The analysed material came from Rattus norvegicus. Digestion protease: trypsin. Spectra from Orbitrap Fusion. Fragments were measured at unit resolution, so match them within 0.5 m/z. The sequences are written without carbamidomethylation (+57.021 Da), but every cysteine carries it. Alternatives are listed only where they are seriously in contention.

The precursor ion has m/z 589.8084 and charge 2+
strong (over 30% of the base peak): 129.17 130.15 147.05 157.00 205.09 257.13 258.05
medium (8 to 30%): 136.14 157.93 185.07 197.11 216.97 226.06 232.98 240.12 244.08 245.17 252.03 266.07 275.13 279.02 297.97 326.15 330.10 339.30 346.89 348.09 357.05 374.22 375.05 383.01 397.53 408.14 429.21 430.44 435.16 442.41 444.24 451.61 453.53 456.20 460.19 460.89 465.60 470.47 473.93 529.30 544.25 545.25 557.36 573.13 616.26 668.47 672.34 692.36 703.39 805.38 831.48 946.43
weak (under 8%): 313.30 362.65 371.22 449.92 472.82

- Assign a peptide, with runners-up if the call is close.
  TMDKSELVQK
ID confidence: 0.99

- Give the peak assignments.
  {"y1-H2O or y2-H2O^2": 129.17, "y1": 147.05, "a2": 205.09, "b2": 232.98, "y2-H2O": 257.13, "y2": 275.13, "b3-H2O": 330.10, "b3": 348.09, "y3": 374.22, "y8^2": 473.93, "b5-H2O": 545.25, "y5": 616.26, "b6": 692.36, "y6": 703.39, "b7": 805.38, "y7": 831.48, "y8": 946.43}

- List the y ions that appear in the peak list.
  y1, y2, y3, y5, y6, y7 and y8.

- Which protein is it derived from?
  14-3-3 protein beta/alpha (Ywhab, P35213), residues 2 to 11.